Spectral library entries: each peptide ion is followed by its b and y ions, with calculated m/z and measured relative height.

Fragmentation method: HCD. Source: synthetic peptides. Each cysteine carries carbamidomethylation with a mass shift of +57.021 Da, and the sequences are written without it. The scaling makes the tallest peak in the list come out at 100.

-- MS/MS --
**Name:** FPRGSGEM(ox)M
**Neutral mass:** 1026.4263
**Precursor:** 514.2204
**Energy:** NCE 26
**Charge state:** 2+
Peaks
150.058; 22 y1 | 245.128; 2 b2 | 297.094; 29 y2 | 401.230; 4 b3 | 426.136; 2 y3 | 439.695; 100 b8²⁺
440.686; 16 y8²⁺ | 483.158; 1 y4 | 545.283; 6 b5 | 602.305; 8 b6 | 627.211; 2 y6 | 731.347; 72 b7
783.312; 5 y7 | 878.383; 42 b8 | 880.365; 8 y8

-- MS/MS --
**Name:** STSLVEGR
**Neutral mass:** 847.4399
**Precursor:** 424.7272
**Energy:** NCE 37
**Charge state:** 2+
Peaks
175.119; 29 y1 | 189.087; 21 b2 | 230.629; 1 y4²⁺ | 232.140; 71 y2 | 276.119; 4 b3 | 361.183; 39 y3
460.251; 100 y4 | 573.336; 30 y5 | 660.367; 62 y6 | 761.415; 2 y7

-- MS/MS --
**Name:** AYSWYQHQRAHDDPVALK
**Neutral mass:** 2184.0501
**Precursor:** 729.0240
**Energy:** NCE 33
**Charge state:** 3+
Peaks
147.113; 49 y1 | 235.108; 41 b2 | 260.197; 34 y2 | 322.140; 23 b3 | 331.234; 33 y3 | 430.302; 2 y4
508.219; 3 b4 | 527.355; 100 y5 | 561.307; 4 y10²⁺ | 610.783; 3 b9²⁺ | 625.336; 8 y11²⁺ | 642.382; 15 y6
646.302; 2 b10²⁺ | 693.865; 23 y12²⁺ | 714.831; 2 b11²⁺ | 757.409; 6 y7 | 757.895; 19 y13²⁺ | 772.345; 7 b12²⁺
829.858; 70 b13²⁺ | 839.426; 44 y14²⁺ | 878.385; 15 b14²⁺ | 927.919; 21 b15²⁺ | 932.466; 20 y15²⁺ | 963.438; 24 b16²⁺
965.505; 2 y9 | 975.982; 53 y16²⁺ | 1057.514; 3 y17²⁺ | 1291.597; 2 b10

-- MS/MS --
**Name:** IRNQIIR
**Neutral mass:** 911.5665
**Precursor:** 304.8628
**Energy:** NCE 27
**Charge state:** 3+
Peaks
175.119; 41 y1 | 270.192; 7 b2 | 288.203; 100 y2 | 384.235; 12 b3 | 400.248; 28 y6²⁺ | 401.287; 18 y3
512.294; 42 b4

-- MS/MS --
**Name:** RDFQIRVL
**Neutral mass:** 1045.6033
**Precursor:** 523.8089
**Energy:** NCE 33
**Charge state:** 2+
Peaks
132.102; 30 y1 | 231.170; 20 y2 | 272.135; 40 b2 | 408.727; 100 b6²⁺ | 458.262; 20 b7²⁺ | 500.355; 10 y4
547.262; 60 b4 | 660.346; 30 b5 | 775.482; 60 y6 | 890.509; 40 y7

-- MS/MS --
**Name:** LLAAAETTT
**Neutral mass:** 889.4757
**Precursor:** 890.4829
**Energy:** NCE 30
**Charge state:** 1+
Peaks
221.113; 23 y2 | 227.175; 64 b2 | 298.213; 100 b3 | 322.161; 19 y3 | 369.250; 84 b4 | 440.287; 56 b5
569.329; 49 b6 | 670.377; 18 b7 | 771.425; 29 b8

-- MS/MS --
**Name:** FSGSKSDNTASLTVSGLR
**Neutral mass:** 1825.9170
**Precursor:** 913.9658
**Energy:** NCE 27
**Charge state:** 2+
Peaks
175.119; 18 y1 | 235.108; 9 b2 | 379.161; 20 b4 | 432.257; 37 y4 | 507.256; 30 b5 | 531.325; 11 y5
594.288; 12 b6 | 632.373; 40 y6 | 709.315; 31 b7 | 724.889; 28 y14²⁺ | 745.457; 22 y7 | 768.405; 25 y15²⁺
796.916; 59 y16²⁺ | 823.358; 14 b8 | 832.489; 45 y8 | 840.432; 41 y17²⁺ | 903.526; 44 y9 | 924.406; 9 b9
995.443; 9 b10 | 1004.573; 35 y10 | 1118.616; 44 y11 | 1233.643; 40 y12 | 1320.675; 100 y13 | 1448.770; 15 y14

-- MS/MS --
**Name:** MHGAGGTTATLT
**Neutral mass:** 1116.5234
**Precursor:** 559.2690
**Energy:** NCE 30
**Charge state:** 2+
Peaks
120.066; 33 y1 | 233.150; 54 y2 | 269.107; 46 b2 | 326.128; 11 b3 | 334.197; 5 y3 | 357.155; 14 b8²⁺
392.674; 16 b9²⁺ | 397.165; 11 b4 | 443.198; 37 b10²⁺ | 454.187; 7 b5 | 511.208; 7 b6 | 612.256; 26 b7
713.304; 39 b8 | 784.341; 65 b9 | 885.388; 100 b10 | 998.472; 9 b11

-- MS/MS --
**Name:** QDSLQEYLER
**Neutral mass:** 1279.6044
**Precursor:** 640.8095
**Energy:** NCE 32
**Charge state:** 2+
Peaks
175.119; 65 y1 | 244.093; 48 b2 | 304.162; 22 y2 | 331.125; 17 b3 | 417.246; 35 y3 | 444.209; 13 b4
580.309; 69 y4 | 709.352; 100 y5 | 837.410; 87 y6 | 950.494; 48 y7 | 1037.526; 59 y8 | 1152.553; 20 y9

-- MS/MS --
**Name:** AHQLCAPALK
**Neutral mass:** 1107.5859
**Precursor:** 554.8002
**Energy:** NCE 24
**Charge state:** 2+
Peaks
147.113; 10 y1 | 209.103; 98 b2 | 260.197; 4 y2 | 337.162; 35 b3 | 389.687; 1 b7²⁺ | 425.205; 3 b8²⁺
428.287; 16 y4 | 450.246; 11 b4 | 450.752; 2 y8²⁺ | 499.324; 9 y5 | 519.282; 36 y9²⁺ | 610.277; 5 b5
659.354; 22 y6 | 681.314; 12 b6 | 772.439; 43 y7 | 849.404; 11 b8 | 900.497; 100 y8 | 962.488; 12 b9

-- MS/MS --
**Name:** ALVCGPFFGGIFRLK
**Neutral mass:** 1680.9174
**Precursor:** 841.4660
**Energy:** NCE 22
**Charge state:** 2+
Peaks
147.113; 10 y1 | 185.128; 27 b2 | 284.197; 21 b3 | 416.298; 11 y3 | 444.228; 16 b4 | 501.249; 10 b5
563.366; 11 y4 | 619.856; 13 y11²⁺ | 699.871; 94 y12²⁺ | 745.370; 9 b7 | 749.405; 100 y13²⁺ | 768.413; 12 b14²⁺
790.493; 24 y7 | 805.947; 7 y14²⁺ | 892.439; 10 b8 | 937.562; 10 y8 | 1181.683; 32 y10 | 1238.704; 41 y11
1398.735; 39 y12 | 1535.819; 9 b14

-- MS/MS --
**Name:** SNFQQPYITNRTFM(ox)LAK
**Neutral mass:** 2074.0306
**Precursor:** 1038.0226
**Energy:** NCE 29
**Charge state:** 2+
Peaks
202.082; 39 b2 | 218.150; 6 y2 | 349.151; 39 b3 | 477.209; 24 b4 | 478.269; 9 y4 | 605.268; 27 b5
735.892; 36 y12²⁺ | 799.922; 9 y13²⁺ | 863.951; 9 y14²⁺ | 929.451; 6 b15²⁺ | 937.485; 21 y15²⁺ | 964.970; 6 b16²⁺
1097.577; 18 y9 | 1470.777; 100 y12 | 1598.836; 18 y13